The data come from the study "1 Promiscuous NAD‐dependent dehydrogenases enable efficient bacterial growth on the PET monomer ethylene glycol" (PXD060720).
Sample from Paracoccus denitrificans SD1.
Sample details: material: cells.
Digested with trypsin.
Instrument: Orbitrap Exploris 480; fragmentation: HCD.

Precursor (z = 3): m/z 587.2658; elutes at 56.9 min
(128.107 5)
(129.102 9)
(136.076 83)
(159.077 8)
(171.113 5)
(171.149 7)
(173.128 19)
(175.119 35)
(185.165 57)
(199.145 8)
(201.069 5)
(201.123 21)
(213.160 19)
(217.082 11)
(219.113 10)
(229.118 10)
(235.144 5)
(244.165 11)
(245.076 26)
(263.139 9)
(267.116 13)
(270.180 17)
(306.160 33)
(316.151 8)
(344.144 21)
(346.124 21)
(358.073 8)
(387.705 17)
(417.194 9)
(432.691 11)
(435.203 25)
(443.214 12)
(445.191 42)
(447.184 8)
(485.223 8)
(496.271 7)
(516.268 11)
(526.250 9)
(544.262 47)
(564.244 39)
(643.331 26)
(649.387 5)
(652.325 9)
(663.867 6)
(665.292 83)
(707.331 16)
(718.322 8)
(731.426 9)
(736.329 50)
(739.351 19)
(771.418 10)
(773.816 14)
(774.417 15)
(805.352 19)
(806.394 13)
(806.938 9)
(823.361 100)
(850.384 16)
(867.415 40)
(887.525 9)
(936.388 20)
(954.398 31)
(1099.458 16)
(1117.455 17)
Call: VTDEVVYMSATEEMR
ID confidence: 0.99
Formula: C73H118N18O28S2
Calculated monoisotopic mass: 1758.7804 Da
Precursor mass error: -2.8 ppm
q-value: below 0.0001
Source protein: DNA-directed RNA polymerase subunit beta (rpoB, A1B015)
Protein positions: 623-637
Order not shown by the fragments: V1-T2
Peak labels:
175.12	y1
306.16	y2
435.20	y3
564.24	y4
665.29	y5
736.33	y6
823.36	y7
954.40	y8
1117.46	y9
201.12	b2
316.15	b3
445.19	b4
544.26	b5
643.33	b6
806.39	b7
417.19	y3-18
718.32	y6-18
805.35	y7-18
936.39	y8-18
1099.46	y9-18
526.25	b5-18
173.13	a2
516.27	a5
159.08	int. SA
171.15	int. VV-28
199.15	int. VV
217.08	int. TD
229.12	int. EV
235.14	int. VY-28
245.08	int. DE
263.14	int. VY
344.14	int. DEV
346.12	int. TDE
443.21	int. DEVV
136.08	Y immonium